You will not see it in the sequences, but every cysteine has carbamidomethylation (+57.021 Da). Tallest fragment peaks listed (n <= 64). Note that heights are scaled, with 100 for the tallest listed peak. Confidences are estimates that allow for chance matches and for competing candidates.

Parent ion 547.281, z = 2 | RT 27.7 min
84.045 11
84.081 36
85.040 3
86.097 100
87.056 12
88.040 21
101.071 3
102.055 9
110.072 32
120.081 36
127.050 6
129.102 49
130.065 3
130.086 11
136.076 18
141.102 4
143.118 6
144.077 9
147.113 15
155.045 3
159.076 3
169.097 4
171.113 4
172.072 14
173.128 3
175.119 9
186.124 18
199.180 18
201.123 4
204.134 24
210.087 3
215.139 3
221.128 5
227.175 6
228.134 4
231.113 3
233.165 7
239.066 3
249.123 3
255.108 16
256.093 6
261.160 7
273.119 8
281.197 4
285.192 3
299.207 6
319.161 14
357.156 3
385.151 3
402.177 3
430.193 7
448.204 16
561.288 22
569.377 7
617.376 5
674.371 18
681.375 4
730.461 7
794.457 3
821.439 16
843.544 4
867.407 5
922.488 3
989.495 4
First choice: NGTFLIEDGK
Confidence: 99%
Modified residues: none
Elemental formula: C48H76N12O17
Calculated monoisotopic mass: 1092.5451 Da
Explained intensity: 77%
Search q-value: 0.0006
Protein's organism: Coprothermobacter proteolyticus
Neutral mass: 1092.547 Da
Fragment annotation: imm. E-H2O at 84.05; imm. K-NH3 at 84.08; imm. L/I at 86.10; a1 at 87.06; imm. D at 88.04; imm. E at 102.06; imm. F at 120.08; y1-H2O at 129.10; y1-NH3 at 130.09; a2 at 144.08; y1 at 147.11; b2-NH3 at 155.05; internal GT at 159.08; b2 at 172.07; y2-H2O at 186.12; internal LI-CO at 199.18; y2 at 204.13; internal TF-CO at 221.13; internal LI at 227.18; internal TF-H2O at 231.11; internal FL-CO at 233.17; internal TF at 249.12; b3-H2O at 255.11; b3-NH3 at 256.09; internal FL at 261.16; b3 at 273.12; y3 at 319.16; b4-H2O at 402.18; y4-H2O at 430.19; y4 at 448.20; y5 at 561.29; y6 at 674.37; y7 at 821.44; y8 at 922.49

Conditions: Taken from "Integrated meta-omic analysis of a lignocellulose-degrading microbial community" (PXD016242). Sample conditions: organism: SEM1b microbial consortium (Ruminiclostridium thermocellum, Coprothermobacter proteolyticus, Methanothermobacter thermautotrophicus and others); material: cells from culture; medium: spruce cellulose medium; time: 23 h. The proteins underwent trypsin digestion. How were the spectra acquired? On Q Exactive, using HCD.